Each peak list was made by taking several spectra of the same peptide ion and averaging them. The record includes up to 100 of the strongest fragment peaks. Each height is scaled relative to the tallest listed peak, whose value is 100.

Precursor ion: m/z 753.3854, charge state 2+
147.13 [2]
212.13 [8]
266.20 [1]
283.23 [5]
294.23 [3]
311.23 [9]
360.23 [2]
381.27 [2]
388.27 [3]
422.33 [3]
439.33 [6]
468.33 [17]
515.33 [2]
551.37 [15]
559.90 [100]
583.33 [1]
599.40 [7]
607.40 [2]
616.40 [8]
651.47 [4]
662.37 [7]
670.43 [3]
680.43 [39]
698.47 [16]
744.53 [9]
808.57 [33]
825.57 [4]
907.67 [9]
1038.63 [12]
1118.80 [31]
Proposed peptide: Q(pyro)YLPNVKPDSSFK (prob. 0.99)
Chemical formula: C70H104N16O21 | Calculated mass: 1504.7562 Da | Bond coverage: 10 of 12 | Residues the ladder does not order: Q1-Y2, P4-N5
Annotation:
- y1, 147.13
- y2, 294.23
- a3, 360.23
- y3, 381.27
- b3, 388.27
- y4 or b4-NH3, 468.33
- y10++, 559.90
- y5, 583.33
- b5, 599.40
- y11++, 616.40
- y6-H2O, 662.37
- a6, 670.43
- y6, 680.43
- b6, 698.47
- precursor-H2O++, 744.53
- y7, 808.57
- y8, 907.67
- b9, 1038.63
- y10, 1118.80

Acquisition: This one is from Rattus norvegicus. Precursor fragmentation: CID. Low-resolution MS/MS; allow 0.5 m/z on fragment masses.